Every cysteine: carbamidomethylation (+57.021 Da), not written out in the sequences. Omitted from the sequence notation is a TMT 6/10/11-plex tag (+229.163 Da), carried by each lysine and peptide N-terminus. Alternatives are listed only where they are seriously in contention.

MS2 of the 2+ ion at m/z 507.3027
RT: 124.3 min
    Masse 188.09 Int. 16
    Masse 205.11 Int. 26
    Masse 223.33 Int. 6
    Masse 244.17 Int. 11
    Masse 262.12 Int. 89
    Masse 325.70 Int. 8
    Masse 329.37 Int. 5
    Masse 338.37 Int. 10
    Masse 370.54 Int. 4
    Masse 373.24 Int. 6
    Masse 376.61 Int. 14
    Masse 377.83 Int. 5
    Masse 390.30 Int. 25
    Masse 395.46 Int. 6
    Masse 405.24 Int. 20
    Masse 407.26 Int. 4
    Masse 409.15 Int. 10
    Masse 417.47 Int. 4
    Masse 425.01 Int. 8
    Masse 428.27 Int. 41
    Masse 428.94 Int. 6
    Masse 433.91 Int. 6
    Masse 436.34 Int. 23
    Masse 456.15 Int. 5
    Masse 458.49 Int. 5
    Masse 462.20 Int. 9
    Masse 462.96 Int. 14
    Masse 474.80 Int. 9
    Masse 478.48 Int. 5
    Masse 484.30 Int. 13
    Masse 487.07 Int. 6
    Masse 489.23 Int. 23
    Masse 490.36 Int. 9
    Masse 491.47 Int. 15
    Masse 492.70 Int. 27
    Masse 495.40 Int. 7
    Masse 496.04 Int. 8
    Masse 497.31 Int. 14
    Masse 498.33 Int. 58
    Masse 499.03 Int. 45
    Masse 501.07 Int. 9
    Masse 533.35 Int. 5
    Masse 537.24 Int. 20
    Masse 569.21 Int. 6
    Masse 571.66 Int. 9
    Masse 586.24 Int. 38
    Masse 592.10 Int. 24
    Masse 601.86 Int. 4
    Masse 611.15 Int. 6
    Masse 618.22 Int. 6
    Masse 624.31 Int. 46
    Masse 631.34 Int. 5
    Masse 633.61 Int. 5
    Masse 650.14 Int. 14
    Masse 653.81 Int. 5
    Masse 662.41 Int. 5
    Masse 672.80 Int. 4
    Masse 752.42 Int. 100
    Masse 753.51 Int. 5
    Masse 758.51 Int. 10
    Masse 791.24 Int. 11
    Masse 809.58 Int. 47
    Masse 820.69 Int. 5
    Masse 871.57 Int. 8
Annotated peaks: 188.09 y1-NH3, 205.11 y1, 244.17 y2-H2O, 262.12 y2, 390.30 y3, 428.27 b2, 489.23 y4, 490.36 y4 isotope, 497.31 a3, 498.33 parent-H2O++, 569.21 y5-NH3, 586.24 y5, 624.31 b4, 752.42 b5, 753.51 b5 isotope, 809.58 b6
Top hit: VVPVQGW (confidence 0.99)
PTMs: only the fixed ones | Mass error: -0.0 ppm | Share of listed intensity explained: 54% | Bond coverage: 5 of 6 | Measured neutral mass: 1012.591 Da | Specificity: one end was not made by the enzyme | Order not fixed by the main ion series: V1-V2

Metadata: The analysed material came from Paratrimastix pyriformis. Conditions of this sample: material: cells; tmt channels: differential centrifugation subcellular fractions (LOPIT). Digest: trypsin. The measurements used Orbitrap Fusion as the mass spectrometer and CID for fragmentation. Fragment m/z values are accurate only to about 0.5.